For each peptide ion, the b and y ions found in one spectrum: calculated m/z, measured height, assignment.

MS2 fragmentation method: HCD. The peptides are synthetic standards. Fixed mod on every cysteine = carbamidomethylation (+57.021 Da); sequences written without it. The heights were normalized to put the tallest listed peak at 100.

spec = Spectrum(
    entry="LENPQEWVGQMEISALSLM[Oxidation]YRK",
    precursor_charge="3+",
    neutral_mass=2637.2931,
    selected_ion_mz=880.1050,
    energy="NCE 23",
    mass=[243.134, 357.177, 711.331, 793.407, 813.429, 821.918, 871.452, 897.410, 926.513, 964.492, 1029.013, 1093.043, 1141.569, 1198.590],
    RelativeIntensity=[18, 21, 8, 8, 4, 38, 42, 5, 5, 40, 25, 8, 100, 19],
    ion=["b2", "b3", "b6", "y13^2+", "y6", "y14^2+", "y15^2+", "b7", "y7", "y16^2+", "y17^2+", "y18^2+", "y19^2+", "y20^2+"]
)

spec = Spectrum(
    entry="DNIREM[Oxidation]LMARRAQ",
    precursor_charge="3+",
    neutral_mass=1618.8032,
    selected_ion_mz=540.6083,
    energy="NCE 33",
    mass=[147.076, 218.114, 230.077, 301.180, 366.700, 374.215, 388.174, 423.242, 444.716, 496.760, 499.262, 561.281, 623.805, 628.305, 695.874, 737.374, 775.340, 888.424],
    RelativeIntensity=[100, 7, 66, 4, 4, 6, 9, 13, 3, 13, 18, 21, 3, 15, 4, 7, 8, 6],
    ion=["y1", "y2", "b2", "y5^2+", "y6^2+", "y3", "b6^2+", "y7^2+", "b7^2+", "y8^2+", "b4", "y9^2+", "b10^2+", "b5", "y11^2+", "b12^2+", "b6", "b7"]
)

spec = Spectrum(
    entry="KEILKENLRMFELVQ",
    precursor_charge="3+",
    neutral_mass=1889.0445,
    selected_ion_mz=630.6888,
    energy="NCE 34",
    mass=[147.076, 246.145, 258.145, 371.229, 484.313, 612.408, 628.363, 701.897, 766.419, 822.961, 872.495, 881.482],
    RelativeIntensity=[100, 8, 4, 8, 5, 3, 3, 7, 48, 40, 16, 5],
    ion=["y1", "y2", "b2", "b3", "b4", "b5", "b10^2+", "b11^2+", "b12^2+", "b13^2+", "b14^2+", "y14^2+"]
)

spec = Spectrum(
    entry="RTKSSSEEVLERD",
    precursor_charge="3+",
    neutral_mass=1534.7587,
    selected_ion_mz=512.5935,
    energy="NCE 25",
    mass=[134.045, 237.145, 258.156, 266.640, 280.661, 290.146, 316.174, 324.177, 386.251, 388.698, 419.188, 445.217, 453.220, 473.283, 502.754, 532.273, 559.296, 560.315, 623.817, 631.341, 647.347, 760.384, 776.390, 889.426, 905.432, 976.458, 1004.501],
    RelativeIntensity=[4, 2, 2, 5, 3, 9, 7, 3, 3, 30, 38, 2, 61, 3, 73, 100, 12, 7, 5, 49, 4, 34, 7, 8, 8, 3, 1],
    ion=["y1", "b4^2+", "b2", "y4^2+", "b5^2+", "y2", "y5^2+", "b6^2+", "b3", "b7^2+", "y3", "y7^2+", "b8^2+", "b4", "b9^2+", "y4", "b10^2+", "b5", "b11^2+", "y5", "b6", "y6", "b7", "y7", "b8", "y8", "b9"]
)

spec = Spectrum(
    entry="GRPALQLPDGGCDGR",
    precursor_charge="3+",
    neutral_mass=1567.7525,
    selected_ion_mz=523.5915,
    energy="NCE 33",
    mass=[175.119, 214.130, 232.140, 248.156, 311.183, 312.185, 347.167, 368.727, 382.220, 417.164, 473.706, 495.304, 507.198, 564.219, 621.241, 623.362, 736.268, 736.446, 833.321, 946.405, 948.526],
    RelativeIntensity=[4, 5, 27, 6, 1, 27, 3, 8, 9, 51, 1, 26, 3, 5, 64, 98, 45, 34, 100, 5, 1],
    ion=["y1", "b2", "y2", "b5^2+", "b3", "b6^2+", "y3", "b7^2+", "b4", "y8^2+", "y9^2+", "b5", "y4", "y5", "y6", "b6", "y7", "b7", "y8", "y9", "b9"]
)

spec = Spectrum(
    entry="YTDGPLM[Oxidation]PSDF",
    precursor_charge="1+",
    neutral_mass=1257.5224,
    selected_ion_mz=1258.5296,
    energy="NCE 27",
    mass=[166.086, 265.118, 281.113, 368.145, 380.145, 437.167, 465.198, 534.219, 612.233, 647.304, 725.317, 794.339, 822.370, 879.392, 891.392, 978.424, 994.419, 1093.451, 1095.466],
    RelativeIntensity=[2, 1, 2, 2, 1, 6, 40, 3, 41, 24, 1, 100, 22, 22, 3, 5, 6, 9, 2],
    ion=["y1", "b2", "y2", "y3", "b3", "b4", "y4", "b5", "y5", "b6", "y6", "b7", "y7", "y8", "b8", "b9", "y9", "b10", "y10"]
)

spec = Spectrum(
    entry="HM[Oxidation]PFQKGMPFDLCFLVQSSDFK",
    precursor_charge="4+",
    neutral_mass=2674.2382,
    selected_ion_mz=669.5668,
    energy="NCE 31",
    mass=[147.113, 285.102, 294.181, 405.703, 487.223, 496.240, 583.272, 609.283, 666.797, 711.331, 723.339, 765.371, 803.354, 810.399, 876.888, 923.483, 933.430, 973.438, 1070.552],
    RelativeIntensity=[35, 41, 37, 9, 12, 16, 66, 11, 69, 75, 38, 11, 47, 100, 47, 38, 25, 12, 33],
    ion=["y1", "b2", "y2", "y7^2+", "b8^2+", "y4", "y5", "b10^2+", "b11^2+", "y6", "b12^2+", "y19^3+", "b13^2+", "y7", "b14^2+", "y8", "b15^2+", "b8", "y9"]
)

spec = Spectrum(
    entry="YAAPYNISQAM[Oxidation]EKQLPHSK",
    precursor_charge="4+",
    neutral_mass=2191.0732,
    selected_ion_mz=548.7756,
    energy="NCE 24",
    mass=[147.113, 234.145, 235.108, 306.145, 403.198, 438.227, 467.238, 468.257, 504.933, 542.947, 557.290, 566.261, 592.808, 597.302, 629.652, 653.332, 656.838, 680.304, 700.354, 756.896, 793.388, 813.917, 895.449],
    RelativeIntensity=[1, 1, 18, 9, 6, 1, 9, 7, 4, 3, 3, 9, 13, 1, 28, 23, 19, 36, 100, 17, 4, 7, 2],
    ion=["y1", "y2", "b2", "b3", "b4", "y11^3+", "y12^3+", "y4", "y13^3+", "y14^3+", "y9^2+", "b5", "y10^2+", "y15^3+", "y16^3+", "y17^3+", "y11^2+", "b6", "y12^2+", "y13^2+", "b7", "y14^2+", "y15^2+"]
)

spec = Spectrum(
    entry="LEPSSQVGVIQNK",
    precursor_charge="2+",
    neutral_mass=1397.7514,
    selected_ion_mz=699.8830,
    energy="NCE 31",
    mass=[147.113, 243.134, 261.156, 340.187, 389.214, 502.298, 578.820, 601.367, 658.388, 757.457, 972.547, 1059.579, 1156.632],
    RelativeIntensity=[16, 21, 11, 3, 10, 16, 100, 3, 28, 13, 14, 11, 21],
    ion=["y1", "b2", "y2", "b3", "y3", "y4", "y11^2+", "y5", "y6", "y7", "y9", "y10", "y11"]
)

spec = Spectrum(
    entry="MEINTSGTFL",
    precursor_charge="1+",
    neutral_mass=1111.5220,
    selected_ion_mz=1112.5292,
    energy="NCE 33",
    mass=[261.090, 279.170, 374.174, 488.217, 589.265],
    RelativeIntensity=[100, 17, 22, 10, 9],
    ion=["b2", "y2", "b3", "b4", "b5"]
)

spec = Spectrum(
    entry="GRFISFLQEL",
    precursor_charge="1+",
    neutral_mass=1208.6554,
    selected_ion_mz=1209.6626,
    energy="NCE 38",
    mass=[132.102, 214.130, 361.198, 474.282, 561.314, 821.467, 949.525, 1078.568],
    RelativeIntensity=[20, 100, 41, 32, 19, 25, 30, 55],
    ion=["y1", "b2", "b3", "b4", "b5", "b7", "b8", "b9"]
)